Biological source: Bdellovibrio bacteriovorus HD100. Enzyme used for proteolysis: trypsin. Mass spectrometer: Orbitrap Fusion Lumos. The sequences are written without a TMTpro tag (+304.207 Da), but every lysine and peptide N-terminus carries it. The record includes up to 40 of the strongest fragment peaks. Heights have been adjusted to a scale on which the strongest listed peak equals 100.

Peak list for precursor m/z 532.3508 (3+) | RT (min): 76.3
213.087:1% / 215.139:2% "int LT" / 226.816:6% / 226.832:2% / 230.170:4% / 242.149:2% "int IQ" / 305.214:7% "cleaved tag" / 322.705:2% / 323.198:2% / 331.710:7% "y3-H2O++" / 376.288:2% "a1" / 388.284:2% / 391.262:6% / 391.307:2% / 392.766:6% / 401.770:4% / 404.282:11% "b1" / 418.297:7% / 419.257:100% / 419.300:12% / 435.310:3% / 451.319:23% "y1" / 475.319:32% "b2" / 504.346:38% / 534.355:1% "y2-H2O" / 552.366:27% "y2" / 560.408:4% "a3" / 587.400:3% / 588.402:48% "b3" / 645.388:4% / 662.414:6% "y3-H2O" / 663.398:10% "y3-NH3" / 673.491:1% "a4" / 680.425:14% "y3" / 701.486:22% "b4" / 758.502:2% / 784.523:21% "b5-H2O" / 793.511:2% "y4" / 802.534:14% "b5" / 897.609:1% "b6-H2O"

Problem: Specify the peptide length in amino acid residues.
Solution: Residue count: 9.

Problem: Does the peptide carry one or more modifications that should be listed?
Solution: No reportable modification.

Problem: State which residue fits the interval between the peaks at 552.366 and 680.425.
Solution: The residue matching the gap of 128.059 is glutamine (Q), residue mass 128.059.

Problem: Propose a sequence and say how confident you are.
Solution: VAILTIQTK
Posterior probability: 0.99

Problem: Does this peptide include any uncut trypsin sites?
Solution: No missed cleavages.